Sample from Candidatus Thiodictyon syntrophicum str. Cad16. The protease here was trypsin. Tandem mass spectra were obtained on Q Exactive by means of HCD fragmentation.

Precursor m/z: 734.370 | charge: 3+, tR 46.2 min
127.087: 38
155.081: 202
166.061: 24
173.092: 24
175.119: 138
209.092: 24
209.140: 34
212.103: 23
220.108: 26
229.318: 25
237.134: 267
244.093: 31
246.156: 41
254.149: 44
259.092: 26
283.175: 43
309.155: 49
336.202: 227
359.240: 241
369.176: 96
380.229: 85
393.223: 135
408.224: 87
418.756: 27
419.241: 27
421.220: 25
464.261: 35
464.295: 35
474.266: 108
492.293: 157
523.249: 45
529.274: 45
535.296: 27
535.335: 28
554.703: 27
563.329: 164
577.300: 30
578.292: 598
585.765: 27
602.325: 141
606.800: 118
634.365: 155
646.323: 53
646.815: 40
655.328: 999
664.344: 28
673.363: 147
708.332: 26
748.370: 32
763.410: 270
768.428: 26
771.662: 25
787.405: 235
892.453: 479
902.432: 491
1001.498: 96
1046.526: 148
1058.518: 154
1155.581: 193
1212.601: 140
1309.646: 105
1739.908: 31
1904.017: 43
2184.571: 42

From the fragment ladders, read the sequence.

The neutral mass calculated from the precursor m/z 734.370 and charge 3+ is 2200.088 Da.

y fragments, read from the C-terminus, starting with one water and one proton (19.018):
y1 175.119: +156.101 = R
y2 246.156: +71.037 = A
y3 359.240: +113.084 = L/I
y4 474.266: +115.026 = D
y5 602.325: +128.059 = Q
y6 673.363: +71.038 = A
y7 787.405: +114.042 = N
y8 902.432: +115.027 = D
y9 1001.498: +99.066 = V
y10 1058.518: +57.020 = G
y11 1155.581: +97.063 = P
y12 1212.601: +57.020 = G
y13 1309.646: +97.045 = P
Intact peptide (MH+) less the final y ion: 891.45 = unidentified residues

With a proton (1.007) as the starting point, the b ladder from the N-terminus reads:
b2 237.134: +236.127 = a gap consistent with H + V
b3 336.202: +99.068 = V
b4 393.223: +57.021 = G
b5 492.293: +99.070 = V
b6 563.329: +71.036 = A
b7 634.365: +71.036 = A
b8 763.410: +129.045 = E
b9 892.453: +129.043 = E
b11 1046.526: +154.073 = a gap consistent with G + P

Together the steps give {236.127}VGVAAEEPGPGVDNAQDLAR, with each open stretch written as its mass. L is written for L/I.

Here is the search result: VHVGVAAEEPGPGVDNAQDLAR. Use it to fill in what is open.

Gap 236.127 -> VH (236.127)
Calculated mass 2200.087 Da; observed 2200.088 Da.

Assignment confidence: very high, 99%
What each peak is: [(127.087, "PG-CO internal"), (155.081, "PG internal"), (175.119, "y1"), (209.140, "a2"), (212.103, "GPG internal"), (237.134, "b2"), (244.093, "QD internal"), (246.156, "y2"), (254.149, "PGV internal"), (259.092, "EE internal"), (309.155, "PGPG internal"), (336.202, "b3"), (359.240, "y3"), (369.176, "PGVD internal"), (393.223, "b4"), (408.224, "PGPGV internal"), (464.295, "a5"), (474.266, "y4"), (492.293, "b5"), (523.249, "PGPGVD internal"), (535.335, "a6"), (563.329, "b6"), (578.292, "y11 2+"), (602.325, "y5"), (606.800, "y12 2+"), (634.365, "b7"), (646.323, "y13-H2O 2+"), (646.815, "y13-NH3 2+"), (655.328, "y13 2+"), (673.363, "y6"), (763.410, "b8"), (787.405, "y7"), (892.453, "b9"), (902.432, "y8"), (1001.498, "y9"), (1046.526, "b11"), (1058.518, "y10"), (1155.581, "y11"), (1212.601, "y12"), (1309.646, "y13")]